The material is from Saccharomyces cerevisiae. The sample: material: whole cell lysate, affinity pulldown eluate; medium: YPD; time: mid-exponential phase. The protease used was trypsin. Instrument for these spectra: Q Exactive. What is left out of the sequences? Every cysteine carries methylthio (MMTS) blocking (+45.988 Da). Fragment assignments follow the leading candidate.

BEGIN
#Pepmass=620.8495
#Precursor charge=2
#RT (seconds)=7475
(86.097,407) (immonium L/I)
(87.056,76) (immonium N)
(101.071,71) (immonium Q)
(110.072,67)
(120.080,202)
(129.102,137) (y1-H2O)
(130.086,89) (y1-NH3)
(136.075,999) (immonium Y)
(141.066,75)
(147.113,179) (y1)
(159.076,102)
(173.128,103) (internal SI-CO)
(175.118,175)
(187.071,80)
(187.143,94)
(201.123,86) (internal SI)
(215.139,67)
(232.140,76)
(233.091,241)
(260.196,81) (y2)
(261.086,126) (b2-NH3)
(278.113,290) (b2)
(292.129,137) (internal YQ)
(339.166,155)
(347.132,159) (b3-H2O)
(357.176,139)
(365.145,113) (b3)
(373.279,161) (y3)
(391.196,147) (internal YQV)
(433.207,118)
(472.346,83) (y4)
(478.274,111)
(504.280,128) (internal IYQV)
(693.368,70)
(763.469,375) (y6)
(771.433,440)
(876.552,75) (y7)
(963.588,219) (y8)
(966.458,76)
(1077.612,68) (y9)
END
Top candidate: YNSIYQVLIK
Conf.: near certain, 99%
Monoisotopic mass: 1239.6863 Da
Bond coverage: 8 of 9
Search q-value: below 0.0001
Protein match: Nucleolar pre-ribosomal-associated protein 1 (URB1, P34241)
Position in protein: 1518-1527
Organism: Saccharomyces cerevisiae
Observed mass: 1239.684 Da
Order not fixed by the main ion series: Y5-Q6